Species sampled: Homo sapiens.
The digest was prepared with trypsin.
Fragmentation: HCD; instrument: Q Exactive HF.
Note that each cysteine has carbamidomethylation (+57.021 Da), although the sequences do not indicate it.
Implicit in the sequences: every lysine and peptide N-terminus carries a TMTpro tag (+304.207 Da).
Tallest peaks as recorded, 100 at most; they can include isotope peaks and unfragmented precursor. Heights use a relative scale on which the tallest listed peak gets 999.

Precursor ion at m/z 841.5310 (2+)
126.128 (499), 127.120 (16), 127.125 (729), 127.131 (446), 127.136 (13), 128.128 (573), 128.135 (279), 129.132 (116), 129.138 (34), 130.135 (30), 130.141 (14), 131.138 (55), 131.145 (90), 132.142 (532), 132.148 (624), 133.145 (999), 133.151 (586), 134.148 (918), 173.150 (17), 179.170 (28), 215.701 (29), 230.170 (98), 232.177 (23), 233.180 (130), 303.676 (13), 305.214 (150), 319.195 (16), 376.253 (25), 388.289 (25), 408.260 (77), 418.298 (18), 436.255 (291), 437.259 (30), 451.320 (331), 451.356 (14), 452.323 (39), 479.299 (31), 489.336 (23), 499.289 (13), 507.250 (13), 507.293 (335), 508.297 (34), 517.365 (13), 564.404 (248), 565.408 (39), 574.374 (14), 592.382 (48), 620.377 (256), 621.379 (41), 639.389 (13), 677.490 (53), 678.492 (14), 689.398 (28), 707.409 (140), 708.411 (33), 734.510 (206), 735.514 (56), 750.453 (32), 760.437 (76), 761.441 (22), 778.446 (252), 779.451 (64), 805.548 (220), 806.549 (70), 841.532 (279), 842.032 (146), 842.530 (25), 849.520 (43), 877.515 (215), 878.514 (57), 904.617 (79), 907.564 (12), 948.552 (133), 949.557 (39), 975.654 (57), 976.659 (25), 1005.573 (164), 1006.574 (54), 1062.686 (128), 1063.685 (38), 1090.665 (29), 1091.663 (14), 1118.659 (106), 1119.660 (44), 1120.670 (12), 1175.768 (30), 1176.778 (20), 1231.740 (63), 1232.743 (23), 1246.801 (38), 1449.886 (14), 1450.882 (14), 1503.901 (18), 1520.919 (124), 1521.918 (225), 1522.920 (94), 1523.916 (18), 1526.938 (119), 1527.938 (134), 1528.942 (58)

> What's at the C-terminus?
K (lysine).

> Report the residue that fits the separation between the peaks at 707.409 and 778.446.
Subtraction gives 71.037, which matches the residue mass of alanine (A) (71.037).

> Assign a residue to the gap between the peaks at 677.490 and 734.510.
The gap amounts to 57.020; the matching residue is glycine (G) at residue mass 57.021.

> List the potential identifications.
MAISAVAGILK
Probability: 0.99

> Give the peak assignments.
126.128 (tag reporter), 127.120 (tag reporter), 127.125 (tag reporter), 127.131 (tag reporter), 127.136 (tag reporter), 128.128 (tag reporter), 128.135 (tag reporter), 129.132 (tag reporter), 129.138 (tag reporter), 130.135 (tag reporter), 130.141 (tag reporter), 131.138 (tag reporter), 131.145 (tag reporter), 132.142 (tag reporter), 132.148 (tag reporter), 133.145 (tag reporter), 133.151 (tag reporter), 134.148 (tag reporter), 305.214 (cleaved tag), 408.260 (a1), 436.255 (b1), 437.259 (b1 isotope), 451.320 (y1), 452.323 (y1 isotope), 479.299 (a2), 507.293 (b2), 508.297 (b2 isotope), 564.404 (y2), 565.408 (y2 isotope), 592.382 (a3), 620.377 (b3), 621.379 (b3 isotope), 677.490 (y3), 678.492 (y3 isotope), 689.398 (b4-18), 707.409 (b4), 708.411 (b4 isotope), 734.510 (y4), 735.514 (y4 isotope), 750.453 (a5), 760.437 (b5-18), 761.441 (b5-18 isotope), 778.446 (b5), 779.451 (b5 isotope), 805.548 (y5), 806.549 (y5 isotope), 841.532 (precursor^2+), 842.032 (precursor^2+ isotope), 842.530 (precursor^2+ 2nd isotope), 849.520 (a6), 877.515 (b6), 878.514 (b6 isotope), 904.617 (y6), 948.552 (b7), 949.557 (b7 isotope), 975.654 (y7), 976.659 (y7 isotope), 1005.573 (b8), 1006.574 (b8 isotope), 1062.686 (y8), 1063.685 (y8 isotope), 1090.665 (a9), 1091.663 (a9 isotope), 1118.659 (b9), 1119.660 (b9 isotope), 1120.670 (b9 2nd isotope), 1175.768 (y9), 1176.778 (y9 isotope), 1231.740 (b10), 1232.743 (b10 isotope), 1246.801 (y10)

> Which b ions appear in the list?
b1, b2, b3, b4, b5, b6, b7, b8, b9 and b10.

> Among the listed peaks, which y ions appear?
y1, y2, y3, y4, y5, y6, y7, y8, y9 and y10.

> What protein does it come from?
Proteasome activator complex subunit 4 (PSME4, Q14997), residues 1203 to 1213.